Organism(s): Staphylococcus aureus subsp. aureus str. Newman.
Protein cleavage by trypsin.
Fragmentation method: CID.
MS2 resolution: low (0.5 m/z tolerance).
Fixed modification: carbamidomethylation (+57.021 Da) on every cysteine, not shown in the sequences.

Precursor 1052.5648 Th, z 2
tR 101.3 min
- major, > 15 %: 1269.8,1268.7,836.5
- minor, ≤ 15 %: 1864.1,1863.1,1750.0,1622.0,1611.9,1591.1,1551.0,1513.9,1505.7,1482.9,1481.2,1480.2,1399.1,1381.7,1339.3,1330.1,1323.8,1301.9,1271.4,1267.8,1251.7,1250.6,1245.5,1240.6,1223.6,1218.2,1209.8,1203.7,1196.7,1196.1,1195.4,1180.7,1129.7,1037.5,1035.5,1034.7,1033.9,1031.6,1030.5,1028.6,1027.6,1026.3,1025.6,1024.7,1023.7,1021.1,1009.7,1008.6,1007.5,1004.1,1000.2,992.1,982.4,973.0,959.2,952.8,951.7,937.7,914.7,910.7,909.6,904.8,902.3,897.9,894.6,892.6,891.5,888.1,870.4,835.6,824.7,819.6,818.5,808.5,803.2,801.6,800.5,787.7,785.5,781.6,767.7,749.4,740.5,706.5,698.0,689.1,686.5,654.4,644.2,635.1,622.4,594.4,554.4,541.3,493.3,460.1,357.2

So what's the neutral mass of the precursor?
Taking the proton mass 1.00728 off the m/z and then multiplying by 2 gives 2103.115 Da.

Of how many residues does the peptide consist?
Peptide length = 18 residues.

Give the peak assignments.
554.4,y(5)
781.6,y(7) +NL
909.6,y(8) +Q
1024.7,y(9) +D
1268.7,y(11) +PF
1381.7,y(12) +L
1482.9,y(13) +T
1611.9,y(14) +E
493.3,b(4)
622.4,b(5) +E
836.5,b(7) +TL
1323.8,b(11)
1551.0,b(13) +NL
1622.0,b(14) +A
1750.0,b(15) +Q
1863.1,b(16) +L
891.5,y(8)-H2O
892.6,y(8)-NH3
1251.7,y(11)-NH3
818.5,b(7)-H2O
594.4,a(5)
808.5,a(7)
910.7,y(8) M+1
1269.8,y(11) M+1
1864.1,b(16) M+1

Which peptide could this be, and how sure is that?
K(+8.01)NEIETLPFDQNLAQLSK(+8.01)
Match confidence: 0.99